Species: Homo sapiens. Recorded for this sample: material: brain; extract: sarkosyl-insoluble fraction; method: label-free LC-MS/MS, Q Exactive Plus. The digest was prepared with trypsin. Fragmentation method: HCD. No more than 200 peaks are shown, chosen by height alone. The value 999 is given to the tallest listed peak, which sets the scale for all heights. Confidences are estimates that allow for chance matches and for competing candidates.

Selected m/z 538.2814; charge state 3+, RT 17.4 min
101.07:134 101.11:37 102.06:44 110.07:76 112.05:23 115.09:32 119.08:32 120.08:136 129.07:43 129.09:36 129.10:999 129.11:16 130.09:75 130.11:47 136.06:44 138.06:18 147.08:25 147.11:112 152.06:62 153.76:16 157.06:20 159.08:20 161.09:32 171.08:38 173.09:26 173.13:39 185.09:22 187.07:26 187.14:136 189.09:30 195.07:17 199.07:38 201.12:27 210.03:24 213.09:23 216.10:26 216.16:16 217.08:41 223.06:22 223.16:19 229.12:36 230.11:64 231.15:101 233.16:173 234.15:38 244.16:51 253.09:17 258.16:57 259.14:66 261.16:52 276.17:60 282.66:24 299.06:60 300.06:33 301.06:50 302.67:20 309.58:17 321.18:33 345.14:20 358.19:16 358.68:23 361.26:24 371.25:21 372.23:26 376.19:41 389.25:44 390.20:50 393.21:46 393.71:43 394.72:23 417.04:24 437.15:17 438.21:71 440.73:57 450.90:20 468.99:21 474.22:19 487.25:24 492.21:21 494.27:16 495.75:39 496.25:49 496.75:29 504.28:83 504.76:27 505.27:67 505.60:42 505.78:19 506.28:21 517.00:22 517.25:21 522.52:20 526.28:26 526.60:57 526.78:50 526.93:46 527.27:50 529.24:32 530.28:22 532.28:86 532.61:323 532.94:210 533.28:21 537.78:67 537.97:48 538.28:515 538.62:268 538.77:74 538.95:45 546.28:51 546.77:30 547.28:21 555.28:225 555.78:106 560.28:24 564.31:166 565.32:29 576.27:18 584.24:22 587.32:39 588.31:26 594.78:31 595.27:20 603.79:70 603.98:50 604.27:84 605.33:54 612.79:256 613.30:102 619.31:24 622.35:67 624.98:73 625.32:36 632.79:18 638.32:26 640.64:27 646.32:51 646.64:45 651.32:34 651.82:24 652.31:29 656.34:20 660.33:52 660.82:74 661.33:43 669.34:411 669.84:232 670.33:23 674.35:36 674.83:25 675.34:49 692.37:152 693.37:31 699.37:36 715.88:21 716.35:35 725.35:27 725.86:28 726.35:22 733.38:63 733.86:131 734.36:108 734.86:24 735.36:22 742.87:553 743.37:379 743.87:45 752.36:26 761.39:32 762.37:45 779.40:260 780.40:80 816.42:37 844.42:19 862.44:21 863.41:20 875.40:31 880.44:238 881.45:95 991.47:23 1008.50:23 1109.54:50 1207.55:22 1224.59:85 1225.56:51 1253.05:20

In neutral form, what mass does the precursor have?
It is 1611.822 Da, since (m/z − 1.00728) × 3 gives that value.

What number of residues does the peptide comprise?
Number of residues: 14.

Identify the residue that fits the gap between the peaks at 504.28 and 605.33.
Between the peaks lies a gap of 101.05, matching threonine (T), for which the residue mass is 101.05.

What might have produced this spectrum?
KFIDTQTSQSRSSK
Estimated probability: 99%
Other contenders: none close

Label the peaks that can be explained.
y1-H2O (129.10), y13^2 (742.87), precursor^3 (538.28), y12^2 (669.34), y13^2 iso1 (743.37), precursor-NH3^3 (532.61), precursor^3 iso1 (538.62), y7 (779.40), y11^2 (612.79), y8 (880.44), y12^2 iso1 (669.84), y10^2 (555.28), precursor-NH3^3 iso1 (532.94), int. FI-CO (233.16), y5 (564.31), y6 (692.37), F immonium (120.08), Q immonium (101.07), b13^2 (733.86), y1 (147.11), b13^2 iso1 (734.36), y10^2 iso1 (555.78), y11^2 iso1 (613.30), y8 iso1 (881.45), precursor-H2O^3 (532.28), y11 (1224.59), y11-NH3^2 (604.27), b4 (504.28), y7 iso1 (780.40), y1-NH3 (130.09), y12-NH3^2 (660.82), y11-H2O^2 (603.79), b2-NH3 (259.14), int. TQ (230.11), b6 (733.38), b2 (276.17), y8^2 (440.73), b2-H2O (258.16), b5 (605.33), y12-H2O^2 (660.33), int. FI (261.16), y10-H2O^2 (546.28), y10 (1109.54), y7^2 (390.20), y9-NH3^2 (496.25), y6-NH3 (675.34), y1-H2O iso1 (130.11), precursor^3 iso2 (538.95), y13^2 iso2 (743.87), y7-NH3 (762.37), b3 (389.25), y12-NH3^2 iso1 (661.33), int. DT (217.08), int. FID (376.19), b5-H2O (587.32), y9-H2O^2 (495.75), y2 (234.15), int. TS-H2O (171.08), int. DT-H2O (199.07), a1 (101.11), b7-H2O (816.42), int. ID (229.12), y6-H2O (674.35), b6-NH3 (716.35), y3 (321.18), y3^2 (161.09), y7-H2O (761.39), y6 iso1 (693.37), int. TS (189.09), y10-NH3^2 (546.77), y9-NH3^2 iso1 (496.75), y5 iso1 (565.32), b13-NH3^2 iso1 (725.86), b13-NH3^2 (725.35), int. ID-CO (201.12), y9^2 (504.76), b5-NH3 (588.31), int. SQ (216.10), b11-NH3^2 (638.32), b3-NH3 (372.23), y5^2 (282.66), b13^2 iso2 (734.86), b4-NH3 (487.25), a3 (361.26), b10-NH3^2 (560.28), y12^2 iso2 (670.33), y9-NH3 (991.47), y9 (1008.50), b6-NH3^2 (358.68), y11-NH3 (1207.55), b13^2 iso3 (735.36), b3-H2O (371.25), y10-NH3^2 iso1 (547.28), y8-H2O (862.44), precursor-NH3^3 iso2 (533.28), y8-NH3 (863.41), int. DTQ (345.14), b6-H2O^2 (358.19)